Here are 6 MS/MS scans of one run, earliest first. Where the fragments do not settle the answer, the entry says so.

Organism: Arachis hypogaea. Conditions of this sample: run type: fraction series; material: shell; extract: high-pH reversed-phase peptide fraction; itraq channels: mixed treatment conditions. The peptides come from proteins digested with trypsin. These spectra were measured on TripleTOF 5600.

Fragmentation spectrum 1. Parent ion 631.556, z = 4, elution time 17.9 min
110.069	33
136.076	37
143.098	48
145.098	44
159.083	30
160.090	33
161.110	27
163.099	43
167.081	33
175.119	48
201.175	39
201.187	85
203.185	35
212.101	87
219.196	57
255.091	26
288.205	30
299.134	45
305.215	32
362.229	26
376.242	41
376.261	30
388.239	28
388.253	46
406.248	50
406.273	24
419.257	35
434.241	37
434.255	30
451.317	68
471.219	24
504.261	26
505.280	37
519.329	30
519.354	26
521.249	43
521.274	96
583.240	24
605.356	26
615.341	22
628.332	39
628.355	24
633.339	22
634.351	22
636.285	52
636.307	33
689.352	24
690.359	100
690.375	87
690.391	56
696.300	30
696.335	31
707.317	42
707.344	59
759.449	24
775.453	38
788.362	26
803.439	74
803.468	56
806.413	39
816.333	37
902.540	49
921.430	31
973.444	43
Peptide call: [+304.2054]-EAQGLVPNSTAETDVADSATSR
Match confidence: 99%
Intensity explained: 26%
Bonds covered: 12 of 21
Measured neutral mass: 2522.195 Da
Ions assigned:
110.069	33	unknown
136.076	37	unknown
143.098	48	unknown
145.098	44	unknown
159.083	30	unknown
160.090	33	unknown
161.110	27	unknown
163.099	43	unknown
167.081	33	unknown
175.119	48	y1
201.175	39	unknown
201.187	85	unknown
203.185	35	unknown
212.101	87	unknown
219.196	57	unknown
255.091	26	unknown
288.205	30	unknown
299.134	45	unknown
305.215	32	tag ion
362.229	26	unknown
376.242	41	unknown
376.261	30	unknown
388.239	28	unknown
388.253	46	unknown
406.248	50	unknown
406.273	24	unknown
419.257	35	unknown
434.241	37	y4
434.255	30	b1
451.317	68	unknown
471.219	24	unknown
504.261	26	unknown
505.280	37	unknown
519.329	30	unknown
519.354	26	unknown
521.249	43	unknown
521.274	96	y5
583.240	24	unknown
605.356	26	a3
615.341	22	b3-18
628.332	39	unknown
628.355	24	unknown
633.339	22	b3
634.351	22	unknown
636.285	52	y6
636.307	33	unknown
689.352	24	unknown
690.359	100	unknown
690.375	87	b4
690.391	56	unknown
696.300	30	unknown
696.335	31	unknown
707.317	42	unknown
707.344	59	y7
759.449	24	unknown
775.453	38	unknown
788.362	26	unknown
803.439	74	unknown
803.468	56	b5
806.413	39	y8
816.333	37	unknown
902.540	49	b6
921.430	31	y9
973.444	43	unknown

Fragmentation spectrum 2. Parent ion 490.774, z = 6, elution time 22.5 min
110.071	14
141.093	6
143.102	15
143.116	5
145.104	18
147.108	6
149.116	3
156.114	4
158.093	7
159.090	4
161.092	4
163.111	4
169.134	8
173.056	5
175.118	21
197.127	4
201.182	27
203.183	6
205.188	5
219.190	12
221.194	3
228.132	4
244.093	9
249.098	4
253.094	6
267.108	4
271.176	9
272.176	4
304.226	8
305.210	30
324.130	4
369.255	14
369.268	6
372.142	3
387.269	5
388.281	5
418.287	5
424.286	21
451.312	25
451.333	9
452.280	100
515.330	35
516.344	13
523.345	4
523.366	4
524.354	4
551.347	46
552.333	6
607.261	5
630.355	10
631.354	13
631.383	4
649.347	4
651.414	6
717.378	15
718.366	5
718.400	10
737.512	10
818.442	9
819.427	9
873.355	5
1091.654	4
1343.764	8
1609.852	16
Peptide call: [+304.2054]-K[+304.2054]PWAHDHEPVGTLLEAVK[+304.2054]
Match confidence: 60%
Measured neutral mass: 2938.600 Da
Ions assigned:
110.071	14	imm(H)
141.093	6	unknown
143.102	15	unknown
143.116	5	unknown
145.104	18	unknown
147.108	6	unknown
149.116	3	unknown
156.114	4	unknown
158.093	7	unknown
159.090	4	imm(W)
161.092	4	unknown
163.111	4	unknown
169.134	8	unknown
173.056	5	unknown
175.118	21	unknown
197.127	4	unknown
201.182	27	unknown
203.183	6	unknown
205.188	5	unknown
219.190	12	unknown
221.194	3	unknown
228.132	4	unknown
244.093	9	unknown
249.098	4	unknown
253.094	6	unknown
267.108	4	unknown
271.176	9	unknown
272.176	4	unknown
304.226	8	unknown
305.210	30	tag ion
324.130	4	unknown
369.255	14	b1^2+
369.268	6	unknown
372.142	3	unknown
387.269	5	unknown
388.281	5	unknown
418.287	5	unknown
424.286	21	unknown
451.312	25	y1
451.333	9	unknown
452.280	100	unknown
515.330	35	unknown
516.344	13	unknown
523.345	4	unknown
523.366	4	unknown
524.354	4	unknown
551.347	46	unknown
552.333	6	unknown
607.261	5	unknown
630.355	10	unknown
631.354	13	unknown
631.383	4	unknown
649.347	4	unknown
651.414	6	unknown
717.378	15	unknown
718.366	5	unknown
718.400	10	unknown
737.512	10	b1
818.442	9	unknown
819.427	9	unknown
873.355	5	unknown
1091.654	4	b4
1343.764	8	b6
1609.852	16	b8

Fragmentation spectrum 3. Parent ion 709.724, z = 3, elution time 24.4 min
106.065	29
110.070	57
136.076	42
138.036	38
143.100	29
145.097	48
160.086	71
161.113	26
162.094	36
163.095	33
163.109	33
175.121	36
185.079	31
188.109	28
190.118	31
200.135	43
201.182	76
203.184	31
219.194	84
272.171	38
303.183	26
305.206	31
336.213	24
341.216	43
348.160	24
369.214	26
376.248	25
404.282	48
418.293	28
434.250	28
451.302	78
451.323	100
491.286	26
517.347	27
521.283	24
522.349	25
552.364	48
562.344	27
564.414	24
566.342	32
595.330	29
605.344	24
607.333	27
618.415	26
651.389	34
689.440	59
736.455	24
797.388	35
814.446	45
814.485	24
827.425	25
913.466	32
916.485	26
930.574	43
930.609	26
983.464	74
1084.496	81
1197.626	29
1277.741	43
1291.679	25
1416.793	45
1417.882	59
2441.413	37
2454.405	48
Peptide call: [+304.2054]-VITAIQITGESDSVHPR
Match confidence: 99%
Intensity explained: 21%
Bonds covered: 10 of 16
Measured neutral mass: 2126.150 Da
Ions assigned:
106.065	29	unknown
110.070	57	imm(H)
136.076	42	unknown
138.036	38	unknown
143.100	29	unknown
145.097	48	unknown
160.086	71	unknown
161.113	26	unknown
162.094	36	unknown
163.095	33	unknown
163.109	33	unknown
175.121	36	y1
185.079	31	unknown
188.109	28	unknown
190.118	31	unknown
200.135	43	unknown
201.182	76	unknown
203.184	31	unknown
219.194	84	unknown
272.171	38	y2
303.183	26	unknown
305.206	31	unknown
336.213	24	unknown
341.216	43	unknown
348.160	24	unknown
369.214	26	unknown
376.248	25	unknown
404.282	48	b1
418.293	28	unknown
434.250	28	unknown
451.302	78	unknown
451.323	100	unknown
491.286	26	unknown
517.347	27	unknown
521.283	24	unknown
522.349	25	unknown
552.364	48	unknown
562.344	27	unknown
564.414	24	unknown
566.342	32	unknown
595.330	29	y5
605.344	24	unknown
607.333	27	unknown
618.415	26	b3
651.389	34	unknown
689.440	59	b4
736.455	24	unknown
797.388	35	y7
814.446	45	unknown
814.485	24	unknown
827.425	25	unknown
913.466	32	unknown
916.485	26	unknown
930.574	43	unknown
930.609	26	b6
983.464	74	y9
1084.496	81	y10
1197.626	29	unknown
1277.741	43	unknown
1291.679	25	unknown
1416.793	45	unknown
1417.882	59	unknown
2441.413	37	unknown
2454.405	48	unknown

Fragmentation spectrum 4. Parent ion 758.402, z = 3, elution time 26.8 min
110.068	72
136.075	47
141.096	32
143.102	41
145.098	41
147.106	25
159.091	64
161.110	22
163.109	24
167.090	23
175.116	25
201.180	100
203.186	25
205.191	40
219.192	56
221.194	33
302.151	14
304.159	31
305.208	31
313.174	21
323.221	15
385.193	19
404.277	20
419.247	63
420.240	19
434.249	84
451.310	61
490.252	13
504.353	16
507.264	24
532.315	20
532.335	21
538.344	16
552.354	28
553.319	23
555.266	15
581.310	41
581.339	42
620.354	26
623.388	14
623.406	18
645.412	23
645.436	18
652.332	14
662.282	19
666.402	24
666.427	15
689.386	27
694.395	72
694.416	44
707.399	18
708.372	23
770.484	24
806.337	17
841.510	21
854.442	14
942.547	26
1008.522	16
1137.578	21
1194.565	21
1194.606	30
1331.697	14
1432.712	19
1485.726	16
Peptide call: [+304.2054]-EFLWQEGHTAFATK[+304.2054]
Match confidence: 99%
Intensity explained: 25%
Bonds covered: 9 of 13
Measured neutral mass: 2272.184 Da
Ions assigned:
110.068	72	unknown
136.075	47	unknown
141.096	32	unknown
143.102	41	unknown
145.098	41	unknown
147.106	25	unknown
159.091	64	imm(W)
161.110	22	unknown
163.109	24	unknown
167.090	23	unknown
175.116	25	unknown
201.180	100	unknown
203.186	25	unknown
205.191	40	unknown
219.192	56	unknown
221.194	33	unknown
302.151	14	unknown
304.159	31	unknown
305.208	31	unknown
313.174	21	unknown
323.221	15	unknown
385.193	19	unknown
404.277	20	unknown
419.247	63	unknown
420.240	19	unknown
434.249	84	b1
451.310	61	y1
490.252	13	unknown
504.353	16	unknown
507.264	24	unknown
532.315	20	unknown
532.335	21	unknown
538.344	16	unknown
552.354	28	unknown
553.319	23	a2
555.266	15	unknown
581.310	41	unknown
581.339	42	unknown
620.354	26	unknown
623.388	14	unknown
623.406	18	y3
645.412	23	unknown
645.436	18	unknown
652.332	14	unknown
662.282	19	unknown
666.402	24	a3
666.427	15	unknown
689.386	27	unknown
694.395	72	unknown
694.416	44	b3
707.399	18	unknown
708.372	23	unknown
770.484	24	y4
806.337	17	unknown
841.510	21	y5
854.442	14	unknown
942.547	26	y6
1008.522	16	unknown
1137.578	21	b6
1194.565	21	unknown
1194.606	30	b7
1331.697	14	unknown
1432.712	19	b9
1485.726	16	b10-18

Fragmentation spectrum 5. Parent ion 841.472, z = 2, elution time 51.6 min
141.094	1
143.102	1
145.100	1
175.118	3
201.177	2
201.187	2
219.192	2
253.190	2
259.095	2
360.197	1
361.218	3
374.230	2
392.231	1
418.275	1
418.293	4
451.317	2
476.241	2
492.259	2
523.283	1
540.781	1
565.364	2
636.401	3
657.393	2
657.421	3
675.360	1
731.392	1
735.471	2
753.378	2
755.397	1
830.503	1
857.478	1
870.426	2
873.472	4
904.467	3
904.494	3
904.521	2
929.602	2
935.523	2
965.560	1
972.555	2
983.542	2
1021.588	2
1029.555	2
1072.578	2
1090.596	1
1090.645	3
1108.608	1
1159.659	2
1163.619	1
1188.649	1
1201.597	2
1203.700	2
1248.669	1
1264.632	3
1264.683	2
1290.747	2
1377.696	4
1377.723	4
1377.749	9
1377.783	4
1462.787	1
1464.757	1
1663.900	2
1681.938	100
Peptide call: [+304.2054]-SMTEVITSILQR
Match confidence: 70%
Alternatives: [+304.2054]-LTLDFLGVGGMVR, 5%
Measured neutral mass: 1680.929 Da
Ions assigned, taking the likeliest candidate:
141.094	1	unknown
143.102	1	unknown
145.100	1	unknown
175.118	3	y1
201.177	2	unknown
201.187	2	unknown
219.192	2	unknown
253.190	2	unknown
259.095	2	unknown
360.197	1	unknown
361.218	3	unknown
374.230	2	unknown
392.231	1	unknown
418.275	1	unknown
418.293	4	unknown
451.317	2	unknown
476.241	2	unknown
492.259	2	unknown
523.283	1	b2
540.781	1	unknown
565.364	2	unknown
636.401	3	unknown
657.393	2	unknown
657.421	3	unknown
675.360	1	unknown
731.392	1	unknown
735.471	2	unknown
753.378	2	b4
755.397	1	unknown
830.503	1	y7
857.478	1	unknown
870.426	2	unknown
873.472	4	unknown
904.467	3	unknown
904.494	3	unknown
904.521	2	unknown
929.602	2	unknown
935.523	2	unknown
965.560	1	unknown
972.555	2	unknown
983.542	2	unknown
1021.588	2	unknown
1029.555	2	unknown
1072.578	2	unknown
1090.596	1	unknown
1090.645	3	unknown
1108.608	1	unknown
1159.659	2	y10
1163.619	1	unknown
1188.649	1	unknown
1201.597	2	unknown
1203.700	2	unknown
1248.669	1	b9-18
1264.632	3	unknown
1264.683	2	unknown
1290.747	2	unknown
1377.696	4	unknown
1377.723	4	unknown
1377.749	9	unknown
1377.783	4	unknown
1462.787	1	unknown
1464.757	1	unknown
1663.900	2	unknown
1681.938	100	precursor

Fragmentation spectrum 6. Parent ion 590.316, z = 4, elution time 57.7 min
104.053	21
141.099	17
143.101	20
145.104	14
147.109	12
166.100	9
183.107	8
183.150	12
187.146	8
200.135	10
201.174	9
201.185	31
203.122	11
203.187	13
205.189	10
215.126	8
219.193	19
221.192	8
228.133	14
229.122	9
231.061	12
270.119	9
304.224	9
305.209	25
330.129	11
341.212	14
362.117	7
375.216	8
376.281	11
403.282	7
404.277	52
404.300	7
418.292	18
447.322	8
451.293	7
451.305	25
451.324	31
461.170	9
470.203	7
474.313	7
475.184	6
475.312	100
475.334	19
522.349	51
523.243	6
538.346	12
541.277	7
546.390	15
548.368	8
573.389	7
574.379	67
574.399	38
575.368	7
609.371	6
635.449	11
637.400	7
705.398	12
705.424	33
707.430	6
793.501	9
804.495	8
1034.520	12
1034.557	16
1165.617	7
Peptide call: [+304.2054]-VAVMVDDMIDTAGTIAK[+304.2054]
Match confidence: 99%
Intensity explained: 49%
Bonds covered: 10 of 16
Measured neutral mass: 2357.235 Da
Ions assigned:
104.053	21	imm(M)
141.099	17	unknown
143.101	20	unknown
145.104	14	unknown
147.109	12	unknown
166.100	9	unknown
183.107	8	unknown
183.150	12	unknown
187.146	8	unknown
200.135	10	unknown
201.174	9	unknown
201.185	31	unknown
203.122	11	unknown
203.187	13	unknown
205.189	10	unknown
215.126	8	unknown
219.193	19	unknown
221.192	8	unknown
228.133	14	unknown
229.122	9	unknown
231.061	12	internal-DD
270.119	9	unknown
304.224	9	unknown
305.209	25	tag ion
330.129	11	internal-VDD
341.212	14	unknown
362.117	7	unknown
375.216	8	unknown
376.281	11	a1
403.282	7	unknown
404.277	52	b1
404.300	7	unknown
418.292	18	unknown
447.322	8	a2
451.293	7	unknown
451.305	25	unknown
451.324	31	y1
461.170	9	internal-MVDD
470.203	7	unknown
474.313	7	unknown
475.184	6	internal-DDMI
475.312	100	b2
475.334	19	unknown
522.349	51	y2
523.243	6	unknown
538.346	12	unknown
541.277	7	unknown
546.390	15	a3
548.368	8	unknown
573.389	7	unknown
574.379	67	b3
574.399	38	unknown
575.368	7	unknown
609.371	6	unknown
635.449	11	y3
637.400	7	unknown
705.398	12	unknown
705.424	33	b4
707.430	6	unknown
793.501	9	y5
804.495	8	b5
1034.520	12	unknown
1034.557	16	b7
1165.617	7	unknown